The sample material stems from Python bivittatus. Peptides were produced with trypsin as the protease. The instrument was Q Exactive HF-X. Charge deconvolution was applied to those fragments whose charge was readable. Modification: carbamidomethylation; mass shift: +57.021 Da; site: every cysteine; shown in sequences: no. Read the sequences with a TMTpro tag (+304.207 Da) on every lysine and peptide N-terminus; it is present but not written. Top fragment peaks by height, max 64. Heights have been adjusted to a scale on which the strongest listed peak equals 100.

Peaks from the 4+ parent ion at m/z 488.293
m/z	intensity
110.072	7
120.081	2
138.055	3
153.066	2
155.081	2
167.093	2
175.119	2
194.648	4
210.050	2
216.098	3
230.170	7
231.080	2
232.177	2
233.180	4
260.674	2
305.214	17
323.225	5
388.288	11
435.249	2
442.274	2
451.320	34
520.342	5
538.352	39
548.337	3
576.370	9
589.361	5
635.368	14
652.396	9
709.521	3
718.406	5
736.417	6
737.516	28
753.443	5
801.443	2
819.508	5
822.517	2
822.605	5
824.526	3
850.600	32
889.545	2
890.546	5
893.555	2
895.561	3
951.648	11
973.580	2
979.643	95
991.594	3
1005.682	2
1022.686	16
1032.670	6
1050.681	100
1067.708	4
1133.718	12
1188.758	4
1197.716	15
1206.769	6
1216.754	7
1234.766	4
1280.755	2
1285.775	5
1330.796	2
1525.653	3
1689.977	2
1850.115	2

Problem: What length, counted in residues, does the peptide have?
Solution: The peptide is 9 residues long.

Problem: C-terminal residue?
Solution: The residue is lysine (K).

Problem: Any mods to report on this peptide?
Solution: Yes. The peptide carries the following: oxidation on M5.

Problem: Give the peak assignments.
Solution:
451.32 → y1
538.35 → y2
652.40 → y3
753.44 → y4
737.52 → b1
850.60 → b2
979.64 → b3
1050.68 → b4
1197.72 → b5
520.34 → y2-H2O
260.67 → y2-H2O 2+
635.37 → y3-NH3
736.42 → y4-NH3
1032.67 → b4-H2O
1133.72 → b5-CH4SO
1234.77 → b6-CH4SO
1280.76 → b6-H2O
709.52 → a1
822.61 → a2
951.65 → a3
1022.69 → a4
216.10 → internal TN
305.21 → whole tag

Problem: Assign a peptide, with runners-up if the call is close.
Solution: KLEAM(ox)TNSK
Estimated probability: 99%

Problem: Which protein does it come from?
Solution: Vinculin (VCL, A0A9F2N7E9), residues 373 to 381.

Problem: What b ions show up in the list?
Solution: b1, b2, b3, b4 and b5.